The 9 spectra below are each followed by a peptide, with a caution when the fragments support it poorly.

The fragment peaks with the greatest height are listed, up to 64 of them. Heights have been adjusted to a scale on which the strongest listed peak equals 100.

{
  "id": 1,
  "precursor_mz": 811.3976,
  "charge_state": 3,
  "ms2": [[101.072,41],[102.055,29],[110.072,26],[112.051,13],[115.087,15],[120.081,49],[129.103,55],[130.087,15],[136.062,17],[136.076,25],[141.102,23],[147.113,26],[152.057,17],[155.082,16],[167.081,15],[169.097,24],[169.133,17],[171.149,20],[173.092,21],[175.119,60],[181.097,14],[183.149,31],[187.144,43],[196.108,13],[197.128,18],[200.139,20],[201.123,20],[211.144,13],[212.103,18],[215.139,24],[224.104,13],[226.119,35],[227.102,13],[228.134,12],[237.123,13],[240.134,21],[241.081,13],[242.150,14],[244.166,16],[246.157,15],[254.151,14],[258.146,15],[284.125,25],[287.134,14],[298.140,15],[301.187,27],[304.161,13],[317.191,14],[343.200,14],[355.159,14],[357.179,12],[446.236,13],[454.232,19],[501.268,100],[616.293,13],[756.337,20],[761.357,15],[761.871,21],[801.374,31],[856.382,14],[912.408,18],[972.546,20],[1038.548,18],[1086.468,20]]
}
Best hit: TLQLDS[Phospho]PIGVTANIQGQDPQEK
ID confidence: 60%
Next best: TLQLDSPIGVT[Phospho]ANIQGQDPQEK [30%]
The peaks do not settle the modification site.
Organism: Neurospora crassa
Observed mass: 2431.171 Da
Ions assigned (first sequence): imm(Q) at 101.072, imm(E) at 102.055, y1-H2O at 129.103, y1-NH3 at 130.087, y1 at 147.113, a2 at 187.144, b2-H2O at 197.128, b2 at 215.139, y2-H2O at 258.146, int(TAN) at 287.134, b3 at 343.200, int(PQE) at 355.159, int(QLD) at 357.179, y4 at 501.268, y5 at 616.293, y7 at 801.374, y8-NH3 at 912.408

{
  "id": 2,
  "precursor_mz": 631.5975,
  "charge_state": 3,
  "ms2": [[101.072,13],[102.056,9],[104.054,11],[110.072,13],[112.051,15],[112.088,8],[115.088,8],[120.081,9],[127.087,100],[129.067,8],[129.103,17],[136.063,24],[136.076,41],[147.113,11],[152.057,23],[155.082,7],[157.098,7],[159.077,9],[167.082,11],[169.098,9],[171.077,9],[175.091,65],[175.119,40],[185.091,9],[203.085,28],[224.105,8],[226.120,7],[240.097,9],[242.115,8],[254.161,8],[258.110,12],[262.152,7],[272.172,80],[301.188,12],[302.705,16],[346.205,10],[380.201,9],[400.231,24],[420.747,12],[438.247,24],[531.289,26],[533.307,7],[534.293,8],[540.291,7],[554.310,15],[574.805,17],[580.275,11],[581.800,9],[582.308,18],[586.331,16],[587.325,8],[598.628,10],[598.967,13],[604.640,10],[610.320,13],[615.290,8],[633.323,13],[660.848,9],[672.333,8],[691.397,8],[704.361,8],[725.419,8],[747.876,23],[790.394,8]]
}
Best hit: AMSSTASPFGS[Phospho]PRPS[Phospho]PR
ID confidence: 35%
Next best: AMSSTAS[Phospho]PFGSPRPS[Phospho]PR [30%]; AMS[Phospho]STASPFGSPRPS[Phospho]PR [10%]; AMSS[Phospho]TASPFGSPRPS[Phospho]PR [10%]
The peaks do not settle the modification site.
Organism: Neurospora crassa
Observed mass: 1891.771 Da
Ions assigned (first sequence): imm(M) at 104.054, imm(R-NH3) at 112.088, imm(F) at 120.081, a2 at 175.091, y1 at 175.119, b2 at 203.085, y2-H2O at 254.161, y2 at 272.172, y6-H3PO4++ at 346.205, y4-H3PO4 at 438.247, y10-H3PO4++ at 580.275, y6-H3PO4 at 691.397

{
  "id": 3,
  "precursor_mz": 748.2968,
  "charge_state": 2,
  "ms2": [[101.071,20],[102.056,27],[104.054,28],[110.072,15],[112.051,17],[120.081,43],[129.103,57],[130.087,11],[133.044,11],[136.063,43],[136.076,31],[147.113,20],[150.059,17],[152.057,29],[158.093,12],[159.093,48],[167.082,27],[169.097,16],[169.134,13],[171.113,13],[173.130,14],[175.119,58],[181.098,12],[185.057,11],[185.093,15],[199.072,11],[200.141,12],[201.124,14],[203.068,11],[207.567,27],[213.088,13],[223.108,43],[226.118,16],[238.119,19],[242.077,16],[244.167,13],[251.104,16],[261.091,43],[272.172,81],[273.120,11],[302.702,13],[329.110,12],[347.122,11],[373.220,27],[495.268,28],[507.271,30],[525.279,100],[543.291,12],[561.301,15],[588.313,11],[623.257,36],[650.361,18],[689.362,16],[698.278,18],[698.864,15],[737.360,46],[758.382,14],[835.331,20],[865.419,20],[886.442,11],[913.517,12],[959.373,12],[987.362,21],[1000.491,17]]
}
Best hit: DSGSWGAPDPSS[Phospho]PR
ID confidence: 90%
Next best: DSGSWGAPDPS[Phospho]SPR [10%]
The peaks do not settle the modification site.
Calculated mass: 1494.5777 Da
Bond coverage: 6 of 13
Organism: Neurospora crassa
Observed mass: 1494.579 Da
Ions assigned (first sequence): y1-NH3 at 158.093, imm(W) at 159.093, y1 at 175.119, b2-H2O at 185.057, b2 at 203.068, int(GAP) at 226.118, b3-H2O at 242.077, y2 at 272.172, b4-H2O at 329.110, b4 at 347.122, y5-H3PO4 at 525.279, y5 at 623.257, y7-H3PO4 at 737.360, y7 at 835.331, y9-H3PO4 at 865.419

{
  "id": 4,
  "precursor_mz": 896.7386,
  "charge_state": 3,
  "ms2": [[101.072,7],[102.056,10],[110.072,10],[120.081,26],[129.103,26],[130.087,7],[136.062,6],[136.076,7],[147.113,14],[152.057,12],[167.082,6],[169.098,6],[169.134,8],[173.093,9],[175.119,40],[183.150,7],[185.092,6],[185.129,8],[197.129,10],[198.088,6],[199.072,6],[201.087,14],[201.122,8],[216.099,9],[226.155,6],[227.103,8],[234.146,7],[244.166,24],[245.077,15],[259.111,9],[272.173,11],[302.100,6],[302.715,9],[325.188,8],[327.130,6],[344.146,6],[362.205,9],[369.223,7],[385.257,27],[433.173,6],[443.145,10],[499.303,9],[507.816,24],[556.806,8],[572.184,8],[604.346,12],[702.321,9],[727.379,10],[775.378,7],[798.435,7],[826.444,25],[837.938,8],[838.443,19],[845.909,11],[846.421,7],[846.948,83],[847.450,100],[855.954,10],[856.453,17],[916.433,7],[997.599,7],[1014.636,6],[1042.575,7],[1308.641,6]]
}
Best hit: QSEDEVLVPETQHIS[Phospho]PVNEDGASK
ID confidence: 85%
Calculated mass: 2687.1963 Da
Bond coverage: 5 of 23
Organism: Neurospora crassa
Observed mass: 2687.194 Da
Ions assigned: a1 at 101.072, imm(E) at 102.056, imm(H) at 110.072, y1-H2O at 129.103, y1-NH3 at 130.087, y1 at 147.113, y4-NH3++ at 173.093, b2-H2O at 198.088, b2-NH3 at 199.072, b2 at 216.099, y2 at 234.146, b3-H2O at 327.130, y4 at 362.205, b4-NH3 at 443.145, b5-NH3 at 572.184, y16-H3PO4++ at 845.909, y9 at 916.433

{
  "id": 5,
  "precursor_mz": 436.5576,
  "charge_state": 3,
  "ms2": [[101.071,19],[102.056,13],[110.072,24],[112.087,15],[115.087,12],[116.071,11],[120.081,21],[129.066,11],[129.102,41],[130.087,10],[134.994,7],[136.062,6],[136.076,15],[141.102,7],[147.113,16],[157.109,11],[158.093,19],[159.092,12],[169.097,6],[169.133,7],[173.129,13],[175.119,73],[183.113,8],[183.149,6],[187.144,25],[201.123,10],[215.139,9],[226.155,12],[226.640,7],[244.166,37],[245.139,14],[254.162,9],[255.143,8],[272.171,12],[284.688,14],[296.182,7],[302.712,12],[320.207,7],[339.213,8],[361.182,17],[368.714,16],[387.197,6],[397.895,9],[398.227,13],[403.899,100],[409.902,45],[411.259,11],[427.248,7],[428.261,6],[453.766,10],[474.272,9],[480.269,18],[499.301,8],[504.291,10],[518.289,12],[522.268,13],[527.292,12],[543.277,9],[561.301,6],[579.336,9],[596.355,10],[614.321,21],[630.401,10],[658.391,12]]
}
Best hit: RRPSVAS[Phospho]LGER
ID confidence: 95%
Calculated mass: 1306.6507 Da
Bond coverage: 5 of 10
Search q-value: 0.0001
Organism: Neurospora crassa
Observed mass: 1306.651 Da
Ions assigned: imm(E) at 102.056, imm(R-NH3) at 112.087, b2++ at 157.109, y1-NH3 at 158.093, y1 at 175.119, b2-NH3 at 296.182, y3 at 361.182, b7-H3PO4++ at 368.714, precursor-H3PO4+++ at 403.899, b9-H3PO4++ at 453.766, y4 at 474.272, b4-NH3 at 480.269, b10-H3PO4++ at 518.289, y10-H3PO4++ at 527.292, b5-NH3 at 579.336, b5 at 596.355, y6-H3PO4 at 614.321

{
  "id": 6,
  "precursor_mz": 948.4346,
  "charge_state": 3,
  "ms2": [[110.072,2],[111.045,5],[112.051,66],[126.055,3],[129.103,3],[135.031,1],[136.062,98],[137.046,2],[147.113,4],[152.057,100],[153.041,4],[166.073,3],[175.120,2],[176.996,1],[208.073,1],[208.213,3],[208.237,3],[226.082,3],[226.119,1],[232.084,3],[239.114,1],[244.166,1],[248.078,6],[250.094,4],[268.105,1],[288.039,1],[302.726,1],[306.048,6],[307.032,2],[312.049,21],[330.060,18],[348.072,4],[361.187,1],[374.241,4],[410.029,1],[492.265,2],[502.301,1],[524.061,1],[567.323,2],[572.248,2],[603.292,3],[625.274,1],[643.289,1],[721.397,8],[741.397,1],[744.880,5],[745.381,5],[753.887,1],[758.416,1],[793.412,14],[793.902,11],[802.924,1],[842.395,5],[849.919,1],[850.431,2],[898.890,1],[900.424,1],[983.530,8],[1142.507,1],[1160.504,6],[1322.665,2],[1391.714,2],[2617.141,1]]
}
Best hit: TMTHTATSNTNPPPS[Phospho]NQPQQQQGGIK
ID confidence: 90%
Calculated mass: 2842.2705 Da
Bond coverage: 8 of 25
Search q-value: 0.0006
Organism: Neurospora crassa
Observed mass: 2842.282 Da
Ions assigned: imm(H) at 110.072, y1-H2O at 129.103, y1 at 147.113, y4 at 374.241, y9++ at 492.265, y5 at 502.301, b5 at 572.248, b6-H2O at 625.274, b6 at 643.289, y7-NH3 at 741.397, y14-H3PO4++ at 744.880, y14-H3PO4++ iso1 at 745.381, y7 at 758.416, y15-H3PO4++ at 793.412, y15++ at 842.395, y16-H3PO4++ at 850.431, y9 at 983.530, b11 at 1160.504, y13-H3PO4 at 1391.714

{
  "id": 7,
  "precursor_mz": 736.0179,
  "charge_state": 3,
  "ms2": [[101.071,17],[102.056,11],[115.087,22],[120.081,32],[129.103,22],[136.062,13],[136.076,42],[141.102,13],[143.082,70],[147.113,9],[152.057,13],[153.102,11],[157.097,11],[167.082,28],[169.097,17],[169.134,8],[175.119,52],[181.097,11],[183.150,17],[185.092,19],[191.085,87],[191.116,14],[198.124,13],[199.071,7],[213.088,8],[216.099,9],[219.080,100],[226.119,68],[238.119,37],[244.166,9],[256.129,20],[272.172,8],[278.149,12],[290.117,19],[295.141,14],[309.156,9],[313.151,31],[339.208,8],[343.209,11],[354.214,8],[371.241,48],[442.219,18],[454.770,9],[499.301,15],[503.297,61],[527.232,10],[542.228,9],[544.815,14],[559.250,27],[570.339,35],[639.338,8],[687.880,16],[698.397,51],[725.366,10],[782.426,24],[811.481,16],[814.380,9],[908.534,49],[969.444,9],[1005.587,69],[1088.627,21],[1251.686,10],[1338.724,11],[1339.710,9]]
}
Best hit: SMAPSAPQSYT[Phospho]PPIQAQPVR
ID confidence: 98%
Calculated mass: 2205.0290 Da
Bond coverage: 10 of 19
Organism: Neurospora crassa
Observed mass: 2205.032 Da
Ions assigned: imm(Q) at 101.071, imm(Y) at 136.076, int(AP-CO) at 141.102, int(PS-CO) at 157.097, int(PS-H2O) at 167.082, int(AP) at 169.097, y1 at 175.119, int(PS) at 185.092, a2 at 191.085, int(PQ-CO) at 198.124, int(QS) at 216.099, b2 at 219.080, int(PQ) at 226.119, int(APS-H2O) at 238.119, int(APS) at 256.129, b3 at 290.117, int(PQS-H2O) at 295.141, int(PQS) at 313.151, y3-NH3 at 354.214, y3 at 371.241, y8++ at 454.770, y4 at 499.301, y9++ at 503.297, b6-H2O at 527.232, y10-H3PO4++ at 544.815, y5 at 570.339, y6 at 698.397, y14-H3PO4++ at 782.426, y7 at 811.481, y8 at 908.534, y9 at 1005.587, y10-H3PO4 at 1088.627, y11-H3PO4 at 1251.686, y12-H3PO4 at 1338.724

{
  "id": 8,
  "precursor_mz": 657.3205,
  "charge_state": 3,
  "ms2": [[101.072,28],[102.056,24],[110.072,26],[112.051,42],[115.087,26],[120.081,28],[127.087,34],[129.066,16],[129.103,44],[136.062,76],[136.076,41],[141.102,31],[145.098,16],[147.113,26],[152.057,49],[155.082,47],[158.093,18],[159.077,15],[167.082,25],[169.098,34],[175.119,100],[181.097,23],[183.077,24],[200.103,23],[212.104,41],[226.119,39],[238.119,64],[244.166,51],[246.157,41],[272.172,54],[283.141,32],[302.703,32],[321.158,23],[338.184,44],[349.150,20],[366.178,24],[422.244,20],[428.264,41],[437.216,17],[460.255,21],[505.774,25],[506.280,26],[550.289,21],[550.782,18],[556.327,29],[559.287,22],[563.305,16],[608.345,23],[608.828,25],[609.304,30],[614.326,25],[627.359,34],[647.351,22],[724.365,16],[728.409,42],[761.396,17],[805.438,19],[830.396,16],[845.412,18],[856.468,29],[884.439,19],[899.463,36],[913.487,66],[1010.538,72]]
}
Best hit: AQT[Phospho]GPPLNTPGGATAQGPVR
ID confidence: 95%
Calculated mass: 1968.9419 Da
Bond coverage: 9 of 19
Organism: Neurospora crassa
Observed mass: 1968.940 Da
Ions assigned: imm(Q) at 101.072, y1-NH3 at 158.093, y1 at 175.119, b2-NH3 at 183.077, b2 at 200.103, int(PGG) at 212.104, b3-H3PO4 at 283.141, int(PPLN) at 422.244, y4 at 428.264, b5-H3PO4 at 437.216, y11++ at 505.774, y11++ iso1 at 506.280, y5 at 556.327, y6 at 627.359, b7-H3PO4 at 647.351, y7 at 728.409, b8-H3PO4 at 761.396, y9 at 856.468, y10 at 913.487, y11 at 1010.538

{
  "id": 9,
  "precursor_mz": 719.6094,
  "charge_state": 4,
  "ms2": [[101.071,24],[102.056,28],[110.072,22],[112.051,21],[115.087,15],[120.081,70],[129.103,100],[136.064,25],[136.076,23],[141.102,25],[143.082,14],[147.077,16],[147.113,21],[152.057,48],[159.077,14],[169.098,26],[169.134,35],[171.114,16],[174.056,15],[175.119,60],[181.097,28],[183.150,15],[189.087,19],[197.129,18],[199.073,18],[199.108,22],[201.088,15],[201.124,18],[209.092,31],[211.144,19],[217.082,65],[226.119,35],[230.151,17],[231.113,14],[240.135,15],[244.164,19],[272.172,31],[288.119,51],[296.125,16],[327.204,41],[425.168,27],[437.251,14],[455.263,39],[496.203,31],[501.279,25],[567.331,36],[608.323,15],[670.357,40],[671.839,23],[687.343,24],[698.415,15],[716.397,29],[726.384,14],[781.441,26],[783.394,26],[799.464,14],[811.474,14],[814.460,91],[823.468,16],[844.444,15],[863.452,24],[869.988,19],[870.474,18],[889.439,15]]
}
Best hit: [Gln->pyro-Glu]-QPSEAAEPTKQPVTQS[Phospho]PVRPALSHTR
ID confidence: 65%
Next best: [Gln->pyro-Glu]-QPSEAAEPTKQPVT[Phospho]QSPVRPALSHTR [25%]
The peaks do not settle the modification site.
Organism: Neurospora crassa
Observed mass: 2874.408 Da
Ions assigned (first sequence): imm(Q) at 101.071, imm(E) at 102.056, imm(H) at 110.072, y1 at 175.119, a2 at 181.097, b2 at 209.092, int(SEA) at 288.119, b3 at 296.125, int(PTK) at 327.204, b4 at 425.168, int(PTKQ) at 455.263, b5 at 496.203, y10++ at 567.331, y13-H3PO4++ at 716.397, y7 at 781.441, y15-H3PO4++ at 814.460, y15++ at 863.452

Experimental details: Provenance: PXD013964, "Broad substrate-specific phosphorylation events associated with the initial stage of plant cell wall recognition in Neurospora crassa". Derived from Neurospora crassa. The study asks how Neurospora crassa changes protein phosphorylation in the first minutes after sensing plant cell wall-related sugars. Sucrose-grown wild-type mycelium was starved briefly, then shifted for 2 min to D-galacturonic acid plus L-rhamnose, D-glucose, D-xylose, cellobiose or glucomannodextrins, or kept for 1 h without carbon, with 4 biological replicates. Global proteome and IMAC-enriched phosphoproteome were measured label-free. Protein cleavage by trypsin. Mass spectrometer: Q Exactive.